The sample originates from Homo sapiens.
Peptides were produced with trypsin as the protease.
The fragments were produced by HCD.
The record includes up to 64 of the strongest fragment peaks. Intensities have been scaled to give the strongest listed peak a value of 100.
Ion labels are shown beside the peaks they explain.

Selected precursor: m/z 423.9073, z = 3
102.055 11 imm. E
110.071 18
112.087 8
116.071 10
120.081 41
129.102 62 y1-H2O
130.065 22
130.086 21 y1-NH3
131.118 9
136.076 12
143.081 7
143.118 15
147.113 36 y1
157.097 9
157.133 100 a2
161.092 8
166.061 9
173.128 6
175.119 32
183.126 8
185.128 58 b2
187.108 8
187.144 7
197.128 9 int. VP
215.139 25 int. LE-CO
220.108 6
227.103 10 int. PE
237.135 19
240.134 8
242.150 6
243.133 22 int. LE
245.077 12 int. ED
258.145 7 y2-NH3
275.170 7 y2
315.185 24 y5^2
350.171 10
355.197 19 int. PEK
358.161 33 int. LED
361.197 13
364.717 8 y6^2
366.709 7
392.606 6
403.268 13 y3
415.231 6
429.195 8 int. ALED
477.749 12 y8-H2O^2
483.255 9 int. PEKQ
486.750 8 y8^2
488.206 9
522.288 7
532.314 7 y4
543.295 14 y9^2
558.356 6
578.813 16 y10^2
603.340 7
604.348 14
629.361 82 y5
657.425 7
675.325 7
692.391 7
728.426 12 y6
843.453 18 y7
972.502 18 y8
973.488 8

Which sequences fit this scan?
{"IALEDVPEKQK": "99%"}

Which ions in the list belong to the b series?
b2.

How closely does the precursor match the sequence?
Calculation gives m/z 423.9065, hence an error of +1.9 ppm.

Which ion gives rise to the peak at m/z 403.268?
The ion y3 accounts for m/z 403.268: the last 3 residues (KQK), charge 1+.